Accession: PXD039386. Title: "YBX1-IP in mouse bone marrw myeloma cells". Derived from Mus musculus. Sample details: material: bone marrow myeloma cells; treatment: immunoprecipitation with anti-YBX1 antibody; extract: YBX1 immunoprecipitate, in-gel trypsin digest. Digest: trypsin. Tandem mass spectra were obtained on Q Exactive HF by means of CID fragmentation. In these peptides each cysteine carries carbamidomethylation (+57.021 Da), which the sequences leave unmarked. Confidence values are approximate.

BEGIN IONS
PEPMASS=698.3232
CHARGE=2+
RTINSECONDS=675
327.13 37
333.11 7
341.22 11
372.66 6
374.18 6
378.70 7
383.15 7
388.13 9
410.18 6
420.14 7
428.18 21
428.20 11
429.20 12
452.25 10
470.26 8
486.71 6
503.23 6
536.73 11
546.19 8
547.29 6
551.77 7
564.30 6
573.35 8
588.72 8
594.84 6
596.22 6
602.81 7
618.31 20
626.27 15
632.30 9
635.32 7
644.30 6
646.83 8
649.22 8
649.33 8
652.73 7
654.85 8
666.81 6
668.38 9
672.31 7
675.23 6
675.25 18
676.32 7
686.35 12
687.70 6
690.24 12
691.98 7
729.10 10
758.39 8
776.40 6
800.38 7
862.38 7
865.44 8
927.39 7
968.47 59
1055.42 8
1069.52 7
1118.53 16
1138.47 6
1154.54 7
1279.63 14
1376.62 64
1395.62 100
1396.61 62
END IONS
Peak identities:
| m/z | ion |
|---|---|
| 341.22 | y3 |
| 470.26 | y4 |
| 686.35 | y6 |
| 800.38 | y8 |
| 968.47 | y10 |
| 1069.52 | y11 |
| 327.13 | b4 |
| 428.18 | b5 |
| 1055.42 | b12 |
| 452.25 | y4-18 |
| 632.30 | y14-17^2+ |
Peptide call: DPGGTPAGGTDEPPK [high]
Modifications: none
Molecular formula: C58H90N16O24
Calculated mass: 1394.6314 Da
Precursor mass error: +0.3 ppm
Bond coverage: 6 of 14
From protein: B-cell CLL/lymphoma 7 protein family member C (Bcl7c, O08664)
Location: 148-162
Observed mass: 1394.632 Da